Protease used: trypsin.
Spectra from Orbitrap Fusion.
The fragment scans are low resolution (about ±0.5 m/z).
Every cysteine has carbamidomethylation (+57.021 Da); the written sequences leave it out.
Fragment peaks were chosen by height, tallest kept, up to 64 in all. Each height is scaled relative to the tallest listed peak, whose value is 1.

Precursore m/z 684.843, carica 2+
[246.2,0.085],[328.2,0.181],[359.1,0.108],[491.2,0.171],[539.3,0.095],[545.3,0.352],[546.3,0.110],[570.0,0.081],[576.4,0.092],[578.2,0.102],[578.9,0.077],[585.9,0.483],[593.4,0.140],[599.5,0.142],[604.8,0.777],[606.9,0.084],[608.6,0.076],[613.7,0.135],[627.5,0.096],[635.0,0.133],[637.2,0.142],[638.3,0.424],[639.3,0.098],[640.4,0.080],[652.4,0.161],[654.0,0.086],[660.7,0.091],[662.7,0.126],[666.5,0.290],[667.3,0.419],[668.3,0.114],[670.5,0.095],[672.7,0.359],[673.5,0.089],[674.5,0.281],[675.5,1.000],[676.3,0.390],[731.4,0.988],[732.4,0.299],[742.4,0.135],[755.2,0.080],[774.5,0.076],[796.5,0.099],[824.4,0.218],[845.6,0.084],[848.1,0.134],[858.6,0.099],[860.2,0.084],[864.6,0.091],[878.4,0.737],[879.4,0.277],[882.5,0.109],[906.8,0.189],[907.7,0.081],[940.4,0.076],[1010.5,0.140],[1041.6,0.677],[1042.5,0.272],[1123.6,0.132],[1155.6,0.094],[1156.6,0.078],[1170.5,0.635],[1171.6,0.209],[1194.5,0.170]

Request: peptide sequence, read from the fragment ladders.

Precursor record: m/z 684.843 | charge 2+ | neutral mass 1367.671 Da.

y series, reading in from the C-terminus, initial value water plus a proton (19.018):
y2 246.2: +227.2 = a gap (could be A + R, or K/Q + V, or L/I + N, in either order)
y3 359.1: +112.9 = L/I
y ion 545.3: +186.2 = a gap (could be W, or A + D, or E + G, or S + V, in either order)
y ion 731.4: +186.1 = a gap (could be W, or A + D, or E + G, or S + V, in either order)
y ion 878.4: +147.0 = F
y ion 1041.6: +163.2 = Y
y ion 1170.5: +128.9 = E
Final y -> MH+: 198.2 = a gap (could be P + T, or V + V, in either order)

From the N-terminus, the b series, with one proton (1.007) as its origin:
b ion 328.2: +327.2 = an unread stretch
b ion 491.2: +163.0 = Y
b ion 638.3: +147.1 = F
b ion 824.4: +186.1 = a gap (could be W, or A + D, or E + G, or S + V, in either order)
b ion 1010.5: +186.1 = a gap (could be W, or A + D, or E + G, or S + V, in either order)
b ion 1123.6: +113.1 = L/I
b ion 1194.5: +70.9 = A
MH+ less water exceeds the last b ion by 156.2, corresponding to R

Together the steps give [198.2]EYF[186.1][186.1]LAR, with each open stretch written as its mass. Each L may be isoleucine.

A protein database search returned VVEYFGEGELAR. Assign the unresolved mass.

- VV: calculated 198.137, observed 198.2
- GE: calculated 186.064, observed 186.1
- GE: calculated 186.064, observed 186.1
Total: 1367.672 Da calculated, 1367.671 Da from the precursor.

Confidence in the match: almost certain, 99%
Annotated peaks: 246.2 y2 | 328.2 b3 | 359.1 y3 | 491.2 b4 | 545.3 y5 | 546.3 y5 M+1 | 585.9 y10 2+ | 638.3 b5 | 639.3 b5 M+1 | 675.5 parent-H2O 2+ | 731.4 y7 | 732.4 y7 M+1 | 824.4 b7 | 878.4 y8 | 879.4 y8 M+1 | 1010.5 b9 | 1041.6 y9 | 1042.5 y9 M+1 | 1123.6 b10 | 1170.5 y10 | 1171.6 y10 M+1 | 1194.5 b11